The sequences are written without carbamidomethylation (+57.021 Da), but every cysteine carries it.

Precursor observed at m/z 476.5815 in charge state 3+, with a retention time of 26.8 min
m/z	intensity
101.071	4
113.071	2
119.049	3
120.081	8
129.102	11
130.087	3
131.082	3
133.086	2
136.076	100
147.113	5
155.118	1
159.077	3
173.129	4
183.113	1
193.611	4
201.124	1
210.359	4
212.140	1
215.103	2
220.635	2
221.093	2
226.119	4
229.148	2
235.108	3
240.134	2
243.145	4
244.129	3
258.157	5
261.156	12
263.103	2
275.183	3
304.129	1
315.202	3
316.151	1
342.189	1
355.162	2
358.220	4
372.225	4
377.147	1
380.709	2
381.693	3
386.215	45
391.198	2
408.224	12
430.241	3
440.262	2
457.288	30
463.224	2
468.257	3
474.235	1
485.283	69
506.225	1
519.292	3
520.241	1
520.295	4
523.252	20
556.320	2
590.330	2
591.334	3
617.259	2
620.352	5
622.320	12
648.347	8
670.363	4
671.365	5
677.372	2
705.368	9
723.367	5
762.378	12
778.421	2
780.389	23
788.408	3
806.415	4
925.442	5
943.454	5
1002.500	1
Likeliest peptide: RTQVYGTVDFNK
Assignment confidence: 0.99
Formula: C63H98N18O20
Matched intensity: 87%
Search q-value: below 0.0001
Source protein: Porin (H16_A0083, Q0KFI6)
Residues: 328-339
Protein's organism: Cupriavidus necator
Measured neutral mass: 1426.723 Da
Peak annotations:
101.071,immonium Q
120.081,immonium F
129.102,y1-18
130.087,y1-17
131.082,y2^2
136.076,immonium Y
147.113,y1
159.077,internal GT
173.129,internal TV-28
183.113,internal TV-18
193.611,b3^2
201.124,internal TV
215.103,internal VD
221.093,internal YG
235.108,internal DF-28
243.145,b4^2
244.129,y2-17
258.157,b2
261.156,y2
263.103,internal DF
316.151,internal TVD
358.220,a3
377.147,internal DFN
381.693,y7-18^2
386.215,b3
391.198,y3-17
408.224,y3
457.288,a4
463.224,y8-18^2
468.257,b4-17
485.283,b4
506.225,y4-17
523.252,y4
620.352,a5
622.320,y5
648.347,b5
677.372,a6
705.368,b6
723.367,y6
762.378,y7-18
778.421,a7
780.389,y7
788.408,b7-18
806.415,b7
925.442,y8-18
943.454,y8
1002.500,b9-18

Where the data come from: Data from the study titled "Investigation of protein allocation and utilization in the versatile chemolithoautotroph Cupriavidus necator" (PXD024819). Source organism: Cupriavidus necator H16. Cleaved with trypsin. The measurements used Q Exactive HF as the mass spectrometer and HCD for fragmentation.